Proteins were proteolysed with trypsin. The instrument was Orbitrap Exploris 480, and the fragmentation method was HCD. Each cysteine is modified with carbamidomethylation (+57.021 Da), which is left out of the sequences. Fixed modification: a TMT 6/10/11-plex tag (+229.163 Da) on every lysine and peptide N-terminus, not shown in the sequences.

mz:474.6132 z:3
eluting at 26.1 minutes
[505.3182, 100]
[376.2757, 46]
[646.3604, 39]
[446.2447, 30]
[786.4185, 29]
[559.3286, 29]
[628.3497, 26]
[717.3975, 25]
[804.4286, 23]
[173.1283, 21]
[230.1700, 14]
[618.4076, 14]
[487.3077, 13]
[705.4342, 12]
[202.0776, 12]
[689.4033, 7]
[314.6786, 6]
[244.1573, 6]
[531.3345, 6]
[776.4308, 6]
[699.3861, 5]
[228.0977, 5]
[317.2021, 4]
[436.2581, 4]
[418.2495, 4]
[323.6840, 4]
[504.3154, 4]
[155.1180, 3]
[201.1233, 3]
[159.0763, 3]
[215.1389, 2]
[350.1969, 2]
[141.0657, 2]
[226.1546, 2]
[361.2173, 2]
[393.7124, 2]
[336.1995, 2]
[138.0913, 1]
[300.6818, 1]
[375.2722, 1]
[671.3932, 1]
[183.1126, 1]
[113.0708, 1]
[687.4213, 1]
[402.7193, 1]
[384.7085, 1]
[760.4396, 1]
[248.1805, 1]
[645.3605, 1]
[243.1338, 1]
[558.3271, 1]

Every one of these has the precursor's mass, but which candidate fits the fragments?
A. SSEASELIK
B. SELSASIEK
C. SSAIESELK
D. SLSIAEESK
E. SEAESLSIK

SELSASIEK, candidate B.

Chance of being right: 99%
Fragment matches: 505.3182: y2 | 376.2757: y1 | 646.3604: b4 | 446.2447: b2 | 786.4185: b6-H2O | 559.3286: b3 | 628.3497: b4-H2O | 717.3975: b5 | 804.4286: b6 | 173.1283: LS-CO internal | 230.1700: cleaved tag | 618.4076: y3 | 487.3077: y2-H2O | 705.4342: y4 | 689.4033: a5 | 244.1573: y2-H2O++ | 531.3345: a3 | 776.4308: a6 | 699.3861: b5-H2O | 317.2021: b1 | 418.2495: a2 | 201.1233: LS internal | 159.0763: SA internal | 215.1389: EL-CO internal | 141.0657: SA-H2O internal | 183.1126: LS-H2O internal | 687.4213: y4-H2O | 243.1338: EL internal